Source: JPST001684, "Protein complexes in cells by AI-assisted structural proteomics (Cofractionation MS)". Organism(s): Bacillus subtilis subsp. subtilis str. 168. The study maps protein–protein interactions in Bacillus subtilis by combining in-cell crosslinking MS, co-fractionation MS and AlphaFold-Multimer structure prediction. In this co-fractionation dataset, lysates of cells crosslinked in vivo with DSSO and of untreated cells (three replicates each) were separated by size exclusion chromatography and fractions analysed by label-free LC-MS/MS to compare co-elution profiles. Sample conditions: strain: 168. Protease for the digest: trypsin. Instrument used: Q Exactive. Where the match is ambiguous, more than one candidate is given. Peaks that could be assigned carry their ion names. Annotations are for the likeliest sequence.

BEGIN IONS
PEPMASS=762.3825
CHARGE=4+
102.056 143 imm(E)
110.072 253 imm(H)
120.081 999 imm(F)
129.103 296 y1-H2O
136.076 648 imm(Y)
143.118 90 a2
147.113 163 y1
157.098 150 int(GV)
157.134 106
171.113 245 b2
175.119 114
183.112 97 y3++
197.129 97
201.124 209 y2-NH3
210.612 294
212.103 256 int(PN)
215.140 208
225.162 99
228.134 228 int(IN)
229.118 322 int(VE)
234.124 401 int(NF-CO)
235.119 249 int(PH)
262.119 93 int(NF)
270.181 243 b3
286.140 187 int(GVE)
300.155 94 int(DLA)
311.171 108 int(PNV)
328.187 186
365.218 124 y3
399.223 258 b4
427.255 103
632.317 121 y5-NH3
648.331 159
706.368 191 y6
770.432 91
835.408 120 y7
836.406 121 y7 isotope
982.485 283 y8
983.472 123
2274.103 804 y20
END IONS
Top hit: LGVEINFPNVSPHPYTDLAFEGFHFAK (prob. 0.90)
Modifications: none
Calculated mass: 3045.5025 Da
Bond coverage: 9 of 26
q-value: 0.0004
From protein: Uncharacterized protein YwbO (ywbO, P39598)
Protein positions: 72-98
Order taken from the database: L1-G2, I5-F7, P8-A19, G22-H24, F25-A26